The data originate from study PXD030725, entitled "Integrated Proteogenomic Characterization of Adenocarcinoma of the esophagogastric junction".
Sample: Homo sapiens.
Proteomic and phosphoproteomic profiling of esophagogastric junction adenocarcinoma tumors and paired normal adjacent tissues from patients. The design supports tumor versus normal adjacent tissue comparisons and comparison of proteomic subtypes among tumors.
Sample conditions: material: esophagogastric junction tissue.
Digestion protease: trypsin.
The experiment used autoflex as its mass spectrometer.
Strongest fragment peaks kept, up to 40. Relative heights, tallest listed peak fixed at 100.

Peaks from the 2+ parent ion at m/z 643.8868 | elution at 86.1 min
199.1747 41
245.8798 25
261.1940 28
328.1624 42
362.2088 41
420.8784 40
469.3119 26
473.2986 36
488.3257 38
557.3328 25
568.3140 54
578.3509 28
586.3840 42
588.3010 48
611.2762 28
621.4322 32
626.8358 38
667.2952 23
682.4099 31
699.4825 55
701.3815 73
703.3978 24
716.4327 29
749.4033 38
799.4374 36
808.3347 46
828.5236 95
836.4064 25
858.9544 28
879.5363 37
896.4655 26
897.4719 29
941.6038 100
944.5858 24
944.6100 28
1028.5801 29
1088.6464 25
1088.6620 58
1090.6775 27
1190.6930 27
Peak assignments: y(8)+ (941.6038) | y(7)+ (828.5236) | b(6)+ (701.3815) | y(9)+ (1088.6620) | y(6)+ (699.4825) | b(5)+ (588.3010) | b(3)-H2O+ (328.1624) | y(5)+ (586.3840) | int. TFL (362.2088) | b(8)-NH3+ (897.4719) | y(4)-H2O+ (469.3119)
ID: PTFLEIVNLLK (0.99)
Modified residues: none; Matched intensity: 40%; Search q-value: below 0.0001; Organism: Homo sapiens; Precursor neutral mass: 1285.759 Da; Order not fixed by the main ion series: P1-T2, V7-K11